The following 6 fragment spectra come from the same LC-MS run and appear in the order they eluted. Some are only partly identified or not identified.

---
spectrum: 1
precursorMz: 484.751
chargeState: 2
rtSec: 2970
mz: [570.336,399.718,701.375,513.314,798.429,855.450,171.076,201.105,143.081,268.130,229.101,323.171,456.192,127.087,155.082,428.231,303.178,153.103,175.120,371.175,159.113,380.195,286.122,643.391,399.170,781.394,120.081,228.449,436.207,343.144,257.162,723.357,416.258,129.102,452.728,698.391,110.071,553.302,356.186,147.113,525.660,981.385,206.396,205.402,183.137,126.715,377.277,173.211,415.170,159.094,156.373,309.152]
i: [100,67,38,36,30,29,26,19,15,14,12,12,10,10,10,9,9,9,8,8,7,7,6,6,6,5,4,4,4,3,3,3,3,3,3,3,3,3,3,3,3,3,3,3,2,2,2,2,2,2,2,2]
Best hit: P[Oxidation]GPMGPIGAR
Posterior probability: 99%
Close rivals: none found
PTMs: oxidation on P1
Matched intensity: 81%
Protein's organism: Rattus norvegicus
Peaks accounted for: {"570.336": "y6", "399.718": "y8++", "701.375": "y7", "513.314": "y5", "798.429": "y8", "855.450": "y9", "171.076": "b2", "201.105": "internal-PM-CO", "143.081": "a2", "268.130": "b3", "229.101": "internal-PM", "456.192": "b5", "127.087": "internal-GP-CO", "155.082": "internal-GP", "428.231": "y9++", "303.178": "y3", "175.120": "y1", "371.175": "a4", "286.122": "internal-GPM", "399.170": "b4", "343.144": "internal-GPMG", "257.162": "y5++", "416.258": "y4"}

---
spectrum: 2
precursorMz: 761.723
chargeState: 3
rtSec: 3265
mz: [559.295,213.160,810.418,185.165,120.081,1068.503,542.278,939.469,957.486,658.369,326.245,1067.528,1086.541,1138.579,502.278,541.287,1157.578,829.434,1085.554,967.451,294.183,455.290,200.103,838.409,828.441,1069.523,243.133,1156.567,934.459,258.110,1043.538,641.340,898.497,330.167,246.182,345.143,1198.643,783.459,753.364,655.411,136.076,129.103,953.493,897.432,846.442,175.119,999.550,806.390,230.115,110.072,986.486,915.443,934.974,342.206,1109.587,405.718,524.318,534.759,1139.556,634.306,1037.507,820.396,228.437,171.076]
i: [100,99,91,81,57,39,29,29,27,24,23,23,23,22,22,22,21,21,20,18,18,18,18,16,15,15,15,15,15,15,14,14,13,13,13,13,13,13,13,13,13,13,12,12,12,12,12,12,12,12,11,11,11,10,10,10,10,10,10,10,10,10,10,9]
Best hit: IVLESLQDTQAQEST[Dehydrated]VGGGVNR
Posterior probability: 40%
Close rivals: IVLESLQDTQAQES[Dehydrated]TVGGGVNR, probability 30%; IVLESLQDTQAQE[Dehydrated]STVGGGVNR, probability 20%
Protein's organism: Rattus norvegicus
Peaks accounted for, assuming the first: {"559.295": "y6", "213.160": "b2", "810.418": "y9-H2O", "185.165": "a2", "1068.503": "y11-NH3", "542.278": "y6-NH3", "939.469": "y10-H2O", "957.486": "y10", "658.369": "y7", "326.245": "b3", "1067.528": "y11-H2O", "1138.579": "y12-H2O", "502.278": "y5", "1085.554": "y11", "455.290": "b4", "200.103": "internal-QA", "828.441": "y9", "243.133": "y5-NH3++", "1156.567": "y12", "258.110": "internal-QE", "641.340": "y7-NH3", "898.497": "b8", "330.167": "internal-LES", "345.143": "internal-QDT", "1198.643": "b11", "783.459": "b7", "655.411": "b6", "175.119": "y1", "999.550": "b9", "806.390": "y16-NH3++", "230.115": "internal-TQ", "342.206": "internal-VLE", "1109.587": "b10-H2O", "405.718": "y9-H2O++", "524.318": "b5-H2O", "534.759": "y11-NH3++", "1139.556": "y12-NH3", "634.306": "y13-NH3++"}

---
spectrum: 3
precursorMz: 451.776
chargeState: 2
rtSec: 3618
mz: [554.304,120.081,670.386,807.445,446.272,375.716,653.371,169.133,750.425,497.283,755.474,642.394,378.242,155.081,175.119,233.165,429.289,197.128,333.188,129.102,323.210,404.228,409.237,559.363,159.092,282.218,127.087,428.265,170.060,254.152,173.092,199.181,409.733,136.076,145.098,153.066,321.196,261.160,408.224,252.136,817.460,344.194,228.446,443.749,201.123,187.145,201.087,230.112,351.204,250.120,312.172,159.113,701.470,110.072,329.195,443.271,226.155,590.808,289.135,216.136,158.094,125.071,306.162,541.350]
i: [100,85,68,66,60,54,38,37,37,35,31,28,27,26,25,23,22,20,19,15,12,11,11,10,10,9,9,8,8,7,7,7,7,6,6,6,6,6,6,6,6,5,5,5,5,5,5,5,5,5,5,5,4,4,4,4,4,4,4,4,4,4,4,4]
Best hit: FIT[Dehydrated]ILGTR
Posterior probability: 90%
Close rivals: none found
PTMs: dehydration on T3
Matched intensity: 30%
Protein's organism: Rattus norvegicus
Peaks accounted for: {"120.081": "immonium F", "446.272": "y4", "755.474": "y7", "642.394": "y6", "378.242": "y7++", "175.119": "y1", "233.165": "a2", "333.188": "y3", "428.265": "y4-H2O", "261.160": "b2", "344.194": "b3", "158.094": "y1-NH3", "541.350": "y5-H2O"}

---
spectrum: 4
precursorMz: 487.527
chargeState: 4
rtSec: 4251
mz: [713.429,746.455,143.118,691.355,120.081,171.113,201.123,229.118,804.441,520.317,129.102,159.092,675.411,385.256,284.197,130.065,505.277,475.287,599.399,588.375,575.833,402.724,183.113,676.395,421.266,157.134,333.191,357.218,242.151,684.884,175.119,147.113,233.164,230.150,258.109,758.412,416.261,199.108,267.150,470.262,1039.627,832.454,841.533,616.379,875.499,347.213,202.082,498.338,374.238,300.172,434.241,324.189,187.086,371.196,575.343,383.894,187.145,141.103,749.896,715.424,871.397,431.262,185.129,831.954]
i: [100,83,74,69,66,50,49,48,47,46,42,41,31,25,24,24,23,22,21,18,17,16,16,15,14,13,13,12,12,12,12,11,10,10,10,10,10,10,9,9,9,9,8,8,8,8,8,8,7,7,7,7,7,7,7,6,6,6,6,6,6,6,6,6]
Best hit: VAIFFSNQPTKPSLQLR at M+1
Posterior probability: 99%
Close rivals: none found
PTMs: none
Matched intensity: 39%
Peaks accounted for: {"713.429": "y6", "143.118": "a2", "120.081": "immonium F", "171.113": "b2", "520.317": "y9++", "284.197": "b3", "575.833": "y10-NH3++", "421.266": "y7++", "357.218": "y6++", "684.884": "y12++", "175.119": "y1", "758.412": "y13++", "416.261": "y3", "1039.627": "y9", "832.454": "y14++ M+1", "841.533": "y7", "616.379": "y5", "347.213": "y9+++", "575.343": "y10-H2O++", "431.262": "b4", "831.954": "y14++"}

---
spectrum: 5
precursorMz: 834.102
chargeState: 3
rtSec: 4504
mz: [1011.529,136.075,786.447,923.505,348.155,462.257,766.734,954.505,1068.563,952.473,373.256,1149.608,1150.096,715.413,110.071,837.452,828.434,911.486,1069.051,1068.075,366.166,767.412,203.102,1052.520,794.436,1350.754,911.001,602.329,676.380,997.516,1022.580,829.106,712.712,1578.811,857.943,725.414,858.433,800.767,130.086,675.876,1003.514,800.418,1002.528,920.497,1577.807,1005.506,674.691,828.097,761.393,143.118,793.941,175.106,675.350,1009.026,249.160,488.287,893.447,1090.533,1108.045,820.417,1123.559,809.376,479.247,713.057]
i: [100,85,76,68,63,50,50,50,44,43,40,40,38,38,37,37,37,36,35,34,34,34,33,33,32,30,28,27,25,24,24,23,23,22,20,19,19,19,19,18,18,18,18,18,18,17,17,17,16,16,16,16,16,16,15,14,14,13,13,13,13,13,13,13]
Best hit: TTYLNSFSHVGTGIVHAINN[Deamidated]VVR
Posterior probability: 98%
Close rivals: none found
PTMs: deamidation on N20
Matched intensity: 66%
Protein's organism: Rattus norvegicus
Peaks accounted for: {"1011.529": "y19++", "136.075": "immonium Y", "786.447": "y7", "923.505": "y8", "348.155": "b3-H2O", "462.257": "y8++", "766.734": "y21+++", "954.505": "y18++", "373.256": "y3", "1149.608": "y21++", "715.413": "y6", "110.071": "immonium H", "837.452": "y16++", "828.434": "parent-NH3+++", "1068.075": "y20++", "366.166": "b3", "203.102": "b2", "1350.754": "y13", "911.001": "y17++", "602.329": "y5", "676.380": "y13++ M+1", "1022.580": "y9", "1578.811": "b15 M+1", "857.943": "b16++", "725.414": "y14++", "675.876": "y13++", "800.418": "y22+++", "1002.528": "y19-H2O++", "1577.807": "b15", "828.097": "parent-H2O+++", "793.941": "y15++", "175.106": "a2", "488.287": "y4", "893.447": "b17++", "809.376": "b7-H2O", "479.247": "b4"}

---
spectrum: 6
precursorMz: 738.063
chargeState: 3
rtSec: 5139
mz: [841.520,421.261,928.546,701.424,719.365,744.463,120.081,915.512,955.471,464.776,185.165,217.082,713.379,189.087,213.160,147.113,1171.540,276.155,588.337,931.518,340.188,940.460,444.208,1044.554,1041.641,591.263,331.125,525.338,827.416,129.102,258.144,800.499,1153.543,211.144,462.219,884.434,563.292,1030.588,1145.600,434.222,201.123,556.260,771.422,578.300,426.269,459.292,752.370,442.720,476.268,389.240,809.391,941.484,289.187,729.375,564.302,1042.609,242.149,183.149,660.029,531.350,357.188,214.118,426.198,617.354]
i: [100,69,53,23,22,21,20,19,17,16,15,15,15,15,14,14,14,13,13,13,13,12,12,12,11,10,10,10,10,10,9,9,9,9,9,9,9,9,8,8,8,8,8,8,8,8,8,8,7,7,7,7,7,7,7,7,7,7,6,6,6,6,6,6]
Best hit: SEPLETLGSEGALSPGGVASLLK
Posterior probability: 90%
Close rivals: none found
PTMs: none
Matched intensity: 52%
Peaks accounted for: {"841.520": "y9", "421.261": "y9++", "928.546": "y10", "744.463": "y8", "464.776": "y10++", "217.082": "b2", "713.379": "y16-NH3++", "189.087": "a2", "147.113": "y1", "1171.540": "b12", "340.188": "internal-EPL", "1041.641": "y11", "331.125": "internal-GSEG", "827.416": "b8", "129.102": "y1-H2O", "258.144": "internal-LGS", "1153.543": "b12-H2O", "211.144": "internal-PL", "201.123": "internal-LS", "556.260": "b5", "242.149": "internal-GAL", "183.149": "internal-PL-CO", "531.350": "y5", "214.118": "internal-GGV"}

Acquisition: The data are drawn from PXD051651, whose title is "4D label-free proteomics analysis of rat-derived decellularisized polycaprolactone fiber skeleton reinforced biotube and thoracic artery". Origin (species): Rattus norvegicus. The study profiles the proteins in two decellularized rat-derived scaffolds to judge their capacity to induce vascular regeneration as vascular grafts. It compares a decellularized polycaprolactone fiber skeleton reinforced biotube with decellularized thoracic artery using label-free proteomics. Experimental condition: material: decellularized polycaprolactone fiber reinforced biotube. For digestion, trypsin was used. Note that the data were acquired on Orbitrap Fusion with HCD fragmentation.